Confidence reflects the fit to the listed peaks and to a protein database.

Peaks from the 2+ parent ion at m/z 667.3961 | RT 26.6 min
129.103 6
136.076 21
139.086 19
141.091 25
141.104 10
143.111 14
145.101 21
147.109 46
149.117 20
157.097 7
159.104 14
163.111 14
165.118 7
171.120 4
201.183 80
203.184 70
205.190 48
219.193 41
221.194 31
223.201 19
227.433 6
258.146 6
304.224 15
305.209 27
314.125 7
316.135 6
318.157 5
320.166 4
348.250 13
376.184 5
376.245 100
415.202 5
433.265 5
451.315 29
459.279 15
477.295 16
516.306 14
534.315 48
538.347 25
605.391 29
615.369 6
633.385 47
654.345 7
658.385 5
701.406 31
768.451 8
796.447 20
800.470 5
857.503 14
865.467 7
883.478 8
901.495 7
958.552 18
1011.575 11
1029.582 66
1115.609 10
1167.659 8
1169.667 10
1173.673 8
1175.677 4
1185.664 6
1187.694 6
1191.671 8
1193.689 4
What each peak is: Y immonium at 136.076, internal-TGV at 258.146, cleaved tag at 305.209, a1 at 348.250, b1 at 376.245, y1 at 451.315, b2-H2O at 459.279, b2 at 477.295, b3-H2O at 516.306, b3 at 534.315, y2 at 538.347, a4 at 605.391, b4-H2O at 615.369, b4 at 633.385, precursor-H2O^2 at 658.385, y3 at 701.406, a5 at 768.451, b5 at 796.447, y4 at 800.470, y5 at 857.503, b6-H2O at 865.467, b6 at 883.478, y6 at 958.552
Putative IDs:
1. [iTRAQ8plex]-ATGVYSK[iTRAQ8plex] [very high, 99%]
Chemical formula: C46[13C]14H100N14[15N]2O17 | Mass error: -6.5 ppm | Explained intensity: 42% | Bond coverage: 6 of 6 | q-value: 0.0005 | Order taken from the database: none

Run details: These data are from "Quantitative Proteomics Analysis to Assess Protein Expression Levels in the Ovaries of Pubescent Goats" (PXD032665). Biological source: Capra hircus. Sample conditions: strain: Anhui white goat; material: ovary; itraq mix: prepubertal and pubertal ovaries. Proteins were cut into peptides with trypsin. The experiment used Q Exactive HF as its mass spectrometer.